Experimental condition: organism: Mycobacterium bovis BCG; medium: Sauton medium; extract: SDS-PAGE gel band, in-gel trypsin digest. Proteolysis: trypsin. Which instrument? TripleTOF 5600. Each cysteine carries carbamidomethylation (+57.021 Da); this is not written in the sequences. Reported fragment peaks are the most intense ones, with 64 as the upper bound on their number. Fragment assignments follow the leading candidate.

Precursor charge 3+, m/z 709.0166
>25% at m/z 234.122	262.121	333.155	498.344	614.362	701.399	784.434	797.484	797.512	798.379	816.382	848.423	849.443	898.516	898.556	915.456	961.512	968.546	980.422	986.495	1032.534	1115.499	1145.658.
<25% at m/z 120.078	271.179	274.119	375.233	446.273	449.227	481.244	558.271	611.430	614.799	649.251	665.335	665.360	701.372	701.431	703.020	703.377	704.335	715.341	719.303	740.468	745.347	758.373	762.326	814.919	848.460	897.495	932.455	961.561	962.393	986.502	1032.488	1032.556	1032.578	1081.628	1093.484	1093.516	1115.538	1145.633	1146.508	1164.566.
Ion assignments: 614.362 y6; 701.399 y7; 848.423 y8; 784.434 y8-CH4SO; 234.122 a2; 262.121 b2; 961.512 y9; 968.546 y10-CH4SO; 333.155 b3; 980.422 b9; 1032.556 y10; 1093.484 b10; 375.233 y3; 1145.633 y11; 932.455 y18²⁺; 1146.508 b11-H2O; 120.078 F immonium; 703.020 prec-H2O³⁺; 446.273 y4; 481.244 y9²⁺; 649.251 b7; 962.393 b9-H2O; 762.326 b8; 1081.628 y11-CH4SO; 1164.566 b11
Suggested sequence: NFASDGGLW[+31.9898]LAIM[+15.9949]SPAALSR
Assignment confidence: 90%
Also possible: none close
PTMs: dioxidation on W9 and oxidation on M13; Molecular formula: C93H145N25O30S; Calculated monoisotopic mass: 2124.0310 Da; Error: -1.4 ppm; Matched intensity: 47%